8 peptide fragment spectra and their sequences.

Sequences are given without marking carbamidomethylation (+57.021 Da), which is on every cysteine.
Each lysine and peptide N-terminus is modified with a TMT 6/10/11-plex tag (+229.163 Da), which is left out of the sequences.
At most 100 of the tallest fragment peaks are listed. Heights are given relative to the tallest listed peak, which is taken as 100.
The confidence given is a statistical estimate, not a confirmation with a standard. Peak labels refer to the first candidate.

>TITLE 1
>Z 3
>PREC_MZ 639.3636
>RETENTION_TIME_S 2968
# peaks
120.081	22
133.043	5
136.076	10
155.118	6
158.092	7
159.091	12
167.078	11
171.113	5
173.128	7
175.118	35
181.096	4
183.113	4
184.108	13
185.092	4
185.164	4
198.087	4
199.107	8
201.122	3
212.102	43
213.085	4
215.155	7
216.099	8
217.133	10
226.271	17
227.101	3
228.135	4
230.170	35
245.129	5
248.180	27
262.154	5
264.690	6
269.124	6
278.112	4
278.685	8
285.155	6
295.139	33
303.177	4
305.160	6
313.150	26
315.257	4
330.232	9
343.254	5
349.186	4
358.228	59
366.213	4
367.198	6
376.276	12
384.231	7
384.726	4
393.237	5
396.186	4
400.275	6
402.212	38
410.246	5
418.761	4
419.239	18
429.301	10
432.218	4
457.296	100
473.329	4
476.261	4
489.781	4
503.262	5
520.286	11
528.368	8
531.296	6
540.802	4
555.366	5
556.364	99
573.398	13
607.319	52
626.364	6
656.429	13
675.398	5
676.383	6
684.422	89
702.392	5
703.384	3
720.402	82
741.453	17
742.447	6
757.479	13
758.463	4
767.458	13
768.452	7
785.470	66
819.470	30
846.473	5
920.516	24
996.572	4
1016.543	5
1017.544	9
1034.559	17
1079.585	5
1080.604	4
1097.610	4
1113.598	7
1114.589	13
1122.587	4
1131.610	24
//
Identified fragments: y1+ +R (175.118), y3+ +PF (419.239), y4+ +T (520.286), y5+ +S (607.319), y6+ +L (720.402), y7+ +V (819.470), y8+ +T (920.516), y9+ +N (1034.559), y10+ +P (1131.610), b1+ +Q (358.228), b2+ +V (457.296), b3+ +V (556.364), b4+ +Q (684.422), b5+ +T (785.470), b7+ +PN (996.572), b8+ +T (1097.610), y1-NH3+ (158.092), y2-NH3+ (305.160), y3-NH3+ (402.212), y4-NH3+ (503.262), y6-H2O+ (702.392), y9-H2O+ (1016.543), y10-H2O+ (1113.598), y10-NH3+ (1114.589), b5-H2O+ (767.458), a1+ (330.232), a2+ (429.301), a3+ (528.368), a4+ (656.429), a5+ (757.479), int(TP-CO) (171.113), int(TV-CO) (173.128), int(TP-H2O) (181.096), int(TV-H2O) (183.113), int(PN-CO) (184.108), int(NT-H2O) (198.087), int(TP) (199.107), int(TV) (201.122), int(PN) (212.102), int(NT) (216.099), int(PF-CO) (217.133), int(VQ) (228.135), int(PF) (245.129), int(TPN-H2O) (295.139), int(TPN) (313.150), imm F (120.081), intact tag (230.170)
Candidate: QVVQTPNTVLSTPFR [confident, 99%]
Matched intensity: 76%
Bonds covered: 13 of 14
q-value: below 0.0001
Precursor neutral mass: 1915.069 Da
Stretches of unproven order: P13-F14

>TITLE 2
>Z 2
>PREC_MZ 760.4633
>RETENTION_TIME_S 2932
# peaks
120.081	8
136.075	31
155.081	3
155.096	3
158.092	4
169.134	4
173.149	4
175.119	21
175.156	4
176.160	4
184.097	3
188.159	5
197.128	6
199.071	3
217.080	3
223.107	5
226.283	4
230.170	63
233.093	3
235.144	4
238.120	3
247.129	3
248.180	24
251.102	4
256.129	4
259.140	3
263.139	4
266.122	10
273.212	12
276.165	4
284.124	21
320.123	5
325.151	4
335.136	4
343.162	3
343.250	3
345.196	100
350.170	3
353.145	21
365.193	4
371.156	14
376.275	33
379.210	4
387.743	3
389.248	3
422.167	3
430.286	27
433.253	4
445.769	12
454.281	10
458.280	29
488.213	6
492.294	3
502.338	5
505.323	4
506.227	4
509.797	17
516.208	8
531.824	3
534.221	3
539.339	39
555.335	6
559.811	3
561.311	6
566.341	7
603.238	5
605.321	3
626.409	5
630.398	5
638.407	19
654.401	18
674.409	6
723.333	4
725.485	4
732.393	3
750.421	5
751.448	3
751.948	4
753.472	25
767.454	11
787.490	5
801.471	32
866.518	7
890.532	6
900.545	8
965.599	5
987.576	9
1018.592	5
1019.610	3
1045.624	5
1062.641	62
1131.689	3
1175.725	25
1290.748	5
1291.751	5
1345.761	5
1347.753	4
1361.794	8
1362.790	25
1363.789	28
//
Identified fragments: y1+ +R (175.119), y2+ +T (276.165), y3+ +L (389.248), y4+ +L (502.338), y5+ +Q (630.398), y6+ +H (767.454), y7+ +V (866.518), y8+ +V (965.599), y9+ +P (1062.641), y9++ (531.824), y10+ +I (1175.725), b1+ +D (345.196), b2+ +I (458.280), b3+ +P (555.335), b4+ +V (654.401), b5+ +V (753.472), b6+ +H (890.532), b6++ (445.769), b7+ +Q (1018.592), b7++ (509.797), b8++ +L (566.341), y1-NH3+ (158.092), y2-NH3+ (259.140), y6-NH3+ (750.421), y9-NH3+ (1045.624), a2+ (430.286), a4+ (626.409), p-H2O++ (751.448), p-NH3++ (751.948), int(PV-CO) (169.134), int(PV) (197.128), int(VHQ) (365.193), int(HQL) (379.210), int(PVVH) (433.253), int(HQLL) (492.294), int(PVVHQ) (561.311), intact tag (230.170)
Candidate: DIPVVHQLLTR [confident, 99%]
Matched intensity: 50%
Bonds covered: 10 of 10
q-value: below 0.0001
Precursor neutral mass: 1518.912 Da
Stretches of unproven order: none

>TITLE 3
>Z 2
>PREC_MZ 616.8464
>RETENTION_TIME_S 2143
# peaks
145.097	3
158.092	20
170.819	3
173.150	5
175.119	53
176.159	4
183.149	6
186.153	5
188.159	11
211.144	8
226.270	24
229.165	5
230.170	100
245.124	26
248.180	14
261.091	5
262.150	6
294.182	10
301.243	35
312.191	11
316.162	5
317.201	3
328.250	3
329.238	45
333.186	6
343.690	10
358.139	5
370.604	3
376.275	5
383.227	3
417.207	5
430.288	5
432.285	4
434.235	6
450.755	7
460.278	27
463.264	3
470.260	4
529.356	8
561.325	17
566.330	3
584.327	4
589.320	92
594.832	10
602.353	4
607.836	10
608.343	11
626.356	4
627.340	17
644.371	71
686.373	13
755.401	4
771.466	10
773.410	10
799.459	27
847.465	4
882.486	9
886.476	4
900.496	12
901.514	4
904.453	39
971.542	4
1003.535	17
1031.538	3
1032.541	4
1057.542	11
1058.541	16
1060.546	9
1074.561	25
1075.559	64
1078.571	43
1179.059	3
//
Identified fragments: y1+ +R (175.119), y2+ +S (262.150), y3+ +A (333.186), y4+ +T (434.235), y6+ +PL (644.371), y7+ +E (773.410), y8+ +M (904.453), b1+ +V (329.238), b2+ +M (460.278), b3+ +E (589.320), b4+ +P (686.373), b5+ +L (799.459), b6+ +T (900.496), b7+ +A (971.542), y1-NH3+ (158.092), y2-NH3+ (245.124), y3-NH3+ (316.162), y4-NH3+ (417.207), y6-H2O+ (626.356), y6-NH3+ (627.340), y7-H2O+ (755.401), b6-H2O+ (882.486), a1+ (301.243), a2+ (432.285), a3+ (561.325), a5+ (771.466), p-H2O++ (607.836), int(PL-CO) (183.149), int(PL) (211.144), int(ME) (261.091), int(PLT-H2O) (294.182), int(PLT) (312.191), int(PLTA) (383.227), int(PLTAS) (470.260), intact tag (230.170), p-H2O++ iso1 (608.343)
Candidate: VMEPLTASR [confident, 99%]
Matched intensity: 68%
Bonds covered: 8 of 8
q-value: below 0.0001
Precursor neutral mass: 1231.678 Da
Stretches of unproven order: none

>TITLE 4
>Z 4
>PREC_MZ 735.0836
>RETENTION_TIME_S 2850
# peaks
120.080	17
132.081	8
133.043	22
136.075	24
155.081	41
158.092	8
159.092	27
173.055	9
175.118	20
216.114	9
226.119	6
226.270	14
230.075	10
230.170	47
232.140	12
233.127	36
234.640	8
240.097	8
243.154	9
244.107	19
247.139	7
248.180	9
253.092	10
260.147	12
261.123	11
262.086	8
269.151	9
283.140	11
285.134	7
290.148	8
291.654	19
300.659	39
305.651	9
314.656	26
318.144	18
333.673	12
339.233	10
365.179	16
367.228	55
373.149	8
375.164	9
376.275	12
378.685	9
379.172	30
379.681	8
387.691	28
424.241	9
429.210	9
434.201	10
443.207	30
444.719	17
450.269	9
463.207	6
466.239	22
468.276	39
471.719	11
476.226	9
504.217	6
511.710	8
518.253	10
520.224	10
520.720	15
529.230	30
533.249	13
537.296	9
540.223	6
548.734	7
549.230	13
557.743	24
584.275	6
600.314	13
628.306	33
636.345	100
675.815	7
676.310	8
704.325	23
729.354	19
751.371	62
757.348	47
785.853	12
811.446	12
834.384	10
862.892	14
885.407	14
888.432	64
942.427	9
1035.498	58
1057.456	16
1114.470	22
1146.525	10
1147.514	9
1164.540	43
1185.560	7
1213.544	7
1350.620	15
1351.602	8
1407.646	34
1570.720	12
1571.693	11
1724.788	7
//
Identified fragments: y1+ +R (175.118), y2+ +G (232.140), y4+ +SF (466.239), y6+ +GL (636.345), y7+ +D (751.371), y8+ +H (888.432), y8++ (444.719), y9+ +F (1035.498), y9++ (518.253), y10+ +E (1164.540), y11+ +W (1350.620), y11++ (675.815), y12+ +G (1407.646), y12++ (704.325), y13++ +Y (785.853), y14++ +P (834.384), y15+ +G (1724.788), y15++ (862.892), b1+ +H (367.228), b2+ +T (468.276), b2++ (234.640), b3+ +C (628.306), b3++ (314.656), b4+ +E (757.348), b5+ +Q (885.407), b5++ (443.207), b6+ +G (942.427), b6++ (471.719), b7+ +D (1057.456), b7++ (529.230), b8+ +G (1114.470), b8++ (557.743), b9+ +V (1213.544), y1-NH3+ (158.092), y10-H2O+ (1146.525), y10-NH3+ (1147.514), b2-H2O+ (450.269), b3-H2O++ (305.651), b5-H2O++ (434.201), b6-NH3++ (463.207), b7-H2O++ (520.224), b7-NH3++ (520.720), b8-H2O++ (548.734), b8-NH3++ (549.230), a1+ (339.233), a3+ (600.314), a4+ (729.354), int(GP) (155.081), int(GD) (173.055), int(GW-CO) (216.114), int(GDG) (230.075), int(PY-CO) (233.127), int(GW) (244.107), int(HD) (253.092), int(PY) (261.123), int(TC) (262.086), int(FH) (285.134), int(GPY) (318.144), int(GWE) (373.149), int(GPYG) (375.164), imm F (120.080), imm C(cam) (133.043), imm Y (136.075), imm W (159.092), intact tag (230.170)
Candidate: HTCEQGDGVGPYGWEFHDGLSFGR [confident, 99%]
Matched intensity: 77%
Bonds covered: 21 of 23
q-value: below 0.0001
Precursor neutral mass: 2936.305 Da
Stretches of unproven order: G19-L20, S21-F22

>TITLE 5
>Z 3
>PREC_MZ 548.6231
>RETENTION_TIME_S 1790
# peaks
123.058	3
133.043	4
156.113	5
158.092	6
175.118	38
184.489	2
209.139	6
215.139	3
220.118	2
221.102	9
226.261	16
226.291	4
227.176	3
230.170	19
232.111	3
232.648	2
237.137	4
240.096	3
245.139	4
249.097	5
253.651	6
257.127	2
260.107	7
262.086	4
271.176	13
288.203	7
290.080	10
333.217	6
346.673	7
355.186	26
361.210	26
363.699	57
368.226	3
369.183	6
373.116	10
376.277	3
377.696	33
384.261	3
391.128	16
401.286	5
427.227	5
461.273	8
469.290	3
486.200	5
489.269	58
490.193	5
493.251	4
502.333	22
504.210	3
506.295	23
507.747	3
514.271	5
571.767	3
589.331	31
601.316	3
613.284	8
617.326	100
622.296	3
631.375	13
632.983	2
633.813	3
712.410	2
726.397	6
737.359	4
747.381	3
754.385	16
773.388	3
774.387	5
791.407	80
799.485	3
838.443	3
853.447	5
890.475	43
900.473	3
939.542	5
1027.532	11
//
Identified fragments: y1+ +R (175.118), y2+ +I (288.203), y3+ +I (401.286), y4+ +T (502.333), y5+ +E (631.375), y6+ +C (791.407), y7+ +V (890.475), y8+ +H (1027.532), y8++ (514.271), b1+ +M (361.210), b2+ +Q (489.269), b3+ +Q (617.326), b4+ +H (754.385), b4++ (377.696), b5+ +V (853.447), b5++ (427.227), b7++ +CE (571.767), b8++ +T (622.296), y1-NH3+ (158.092), y2-NH3+ (271.176), y3-NH3+ (384.261), y6-NH3+ (774.387), y10-NH3++ (633.813), b4-NH3+ (737.359), b4-NH3++ (369.183), b8-H2O++ (613.284), a1+ (333.217), a2+ (461.273), a3+ (589.331), int(TI) (215.139), int(II) (227.176), int(VC-CO) (232.111), int(VC) (260.107), int(CE-CO) (262.086), int(CE) (290.080), int(CET-H2O) (373.116), int(CET) (391.128), int(VCET) (490.193), int(QQHV) (493.251), int(CETI) (504.210), imm C(cam) (133.043), intact tag (230.170)
Candidate: MQQHVCETIIR [confident, 99%]
Matched intensity: 74%
Bonds covered: 10 of 10
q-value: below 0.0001
Precursor neutral mass: 1642.847 Da
Stretches of unproven order: none

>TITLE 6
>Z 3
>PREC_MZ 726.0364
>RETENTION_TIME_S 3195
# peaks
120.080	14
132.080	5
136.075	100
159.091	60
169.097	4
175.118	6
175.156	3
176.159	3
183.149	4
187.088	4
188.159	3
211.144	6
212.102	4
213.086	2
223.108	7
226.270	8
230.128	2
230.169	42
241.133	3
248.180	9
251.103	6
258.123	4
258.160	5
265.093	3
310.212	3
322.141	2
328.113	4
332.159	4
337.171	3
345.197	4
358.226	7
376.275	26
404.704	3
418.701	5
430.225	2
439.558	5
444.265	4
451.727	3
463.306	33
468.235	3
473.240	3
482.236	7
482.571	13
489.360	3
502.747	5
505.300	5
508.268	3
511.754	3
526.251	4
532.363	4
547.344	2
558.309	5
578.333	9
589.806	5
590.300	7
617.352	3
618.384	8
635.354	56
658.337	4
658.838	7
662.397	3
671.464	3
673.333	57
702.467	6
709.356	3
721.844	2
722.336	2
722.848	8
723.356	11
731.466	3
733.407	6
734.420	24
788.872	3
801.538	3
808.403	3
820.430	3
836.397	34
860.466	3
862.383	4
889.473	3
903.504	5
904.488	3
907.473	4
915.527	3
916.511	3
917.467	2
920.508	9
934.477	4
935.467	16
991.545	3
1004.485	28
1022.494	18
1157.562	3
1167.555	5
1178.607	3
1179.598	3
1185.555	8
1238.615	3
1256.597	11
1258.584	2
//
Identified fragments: y1+ +K (376.275), y2+ +S (463.306), y3+ +D (578.333), y4+ +G (635.354), y5+ +V (734.420), y6+ +W (920.508), y7+ +A (991.545), b1+ +D (345.197), b2+ +V (444.265), b3+ +N (558.309), b4+ +D (673.333), b5+ +Y (836.397), b6+ +V (935.467), b7+ +S (1022.494), b8+ +Y (1185.555), b9+ +A (1256.597), b7-H2O+ (1004.485), b8-H2O+ (1167.555), a5+ (808.403), a6+ (907.473), a8+ (1157.562), int(SY-CO) (223.108), int(AW-CO) (230.128), int(SY) (251.103), int(AW) (258.123), int(SYA) (322.141), imm Y (136.075), imm W (159.091), intact tag (230.169)
Candidate: DVNDYVSYAWVGDSK [confident, 99%]
Matched intensity: 65%
Bonds covered: 14 of 14
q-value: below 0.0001
Precursor neutral mass: 2175.087 Da
Stretches of unproven order: none

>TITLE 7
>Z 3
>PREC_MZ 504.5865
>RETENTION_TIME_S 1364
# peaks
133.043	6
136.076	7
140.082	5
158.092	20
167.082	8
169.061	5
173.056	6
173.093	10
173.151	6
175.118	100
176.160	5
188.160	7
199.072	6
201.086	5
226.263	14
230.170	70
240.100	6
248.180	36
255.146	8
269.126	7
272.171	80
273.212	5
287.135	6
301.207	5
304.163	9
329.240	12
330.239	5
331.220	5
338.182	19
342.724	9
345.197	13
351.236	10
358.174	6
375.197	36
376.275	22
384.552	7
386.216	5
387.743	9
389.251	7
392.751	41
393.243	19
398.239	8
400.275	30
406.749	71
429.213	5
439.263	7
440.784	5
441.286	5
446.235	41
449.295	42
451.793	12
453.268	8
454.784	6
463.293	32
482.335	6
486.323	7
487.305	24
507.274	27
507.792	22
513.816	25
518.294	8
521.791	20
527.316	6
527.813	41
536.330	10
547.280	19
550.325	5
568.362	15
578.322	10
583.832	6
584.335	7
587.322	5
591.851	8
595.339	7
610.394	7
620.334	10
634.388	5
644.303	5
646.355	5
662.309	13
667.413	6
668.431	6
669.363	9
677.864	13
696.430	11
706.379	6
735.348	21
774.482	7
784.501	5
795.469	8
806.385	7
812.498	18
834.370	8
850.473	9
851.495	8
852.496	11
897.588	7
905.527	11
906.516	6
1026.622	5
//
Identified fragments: y1+ +R (175.118), y3+ +TI (389.251), y4+ +E (518.294), y5+ +Q (646.355), y6+ +C (806.385), b2+ +YN (507.274), b3+ +A (578.322), b4+ +Q (706.379), y1-NH3+ (158.092), a3+ (550.325), imm C(cam) (133.043), imm Y (136.076), intact tag (230.170)
Candidate: YNAQCQETIR [probable, 90%]
Matched intensity: 19%
Bonds covered: 7 of 9
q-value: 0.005
Precursor neutral mass: 1510.738 Da
Stretches of unproven order: Y1-N2, T8-I9

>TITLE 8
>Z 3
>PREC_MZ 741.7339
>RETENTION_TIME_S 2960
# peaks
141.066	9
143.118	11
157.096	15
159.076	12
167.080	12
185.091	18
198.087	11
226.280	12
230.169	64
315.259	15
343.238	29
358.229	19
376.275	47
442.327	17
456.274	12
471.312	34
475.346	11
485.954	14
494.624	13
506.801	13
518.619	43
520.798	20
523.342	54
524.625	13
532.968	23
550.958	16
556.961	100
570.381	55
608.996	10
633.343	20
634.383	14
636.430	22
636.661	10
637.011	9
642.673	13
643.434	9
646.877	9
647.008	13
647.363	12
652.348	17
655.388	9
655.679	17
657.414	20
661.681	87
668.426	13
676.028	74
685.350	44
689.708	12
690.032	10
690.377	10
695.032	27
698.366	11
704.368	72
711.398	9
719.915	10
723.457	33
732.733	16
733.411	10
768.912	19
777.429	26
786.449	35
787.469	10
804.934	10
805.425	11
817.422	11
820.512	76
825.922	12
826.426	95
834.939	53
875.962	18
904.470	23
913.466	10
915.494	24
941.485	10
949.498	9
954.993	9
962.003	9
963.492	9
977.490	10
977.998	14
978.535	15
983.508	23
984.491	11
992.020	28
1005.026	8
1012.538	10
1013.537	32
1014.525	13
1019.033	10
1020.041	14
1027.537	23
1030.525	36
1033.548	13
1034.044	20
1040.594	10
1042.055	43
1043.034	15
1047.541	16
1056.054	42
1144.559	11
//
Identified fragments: y1+ +K (376.275), y2+ +F (523.342), y3+ +L (636.430), y4+ +S (723.457), y5+ +P (820.512), b1+ +Q (358.229), b2+ +L (471.312), b3+ +V (570.381), b4+ +S (657.414), b5+ +E (786.449), b6+ +E (915.494), b7+ +D (1030.525), b8+ +N (1144.559), intact tag (230.169)
Candidate: QLVSEEDNTSAPSLFK [confident, 99%]
Matched intensity: 24%
Bonds covered: 13 of 15
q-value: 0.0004
Precursor neutral mass: 2222.180 Da
Stretches of unproven order: T9-A11

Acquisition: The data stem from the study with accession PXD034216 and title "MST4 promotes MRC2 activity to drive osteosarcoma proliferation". Sample organism: Homo sapiens. Sample conditions: strain: SaOS-2; material: osteosarcoma cells; tmt mix: MST4 overexpression and empty vector control, three replicates each. Protease used: trypsin. How were the spectra acquired? On Orbitrap Fusion, using HCD.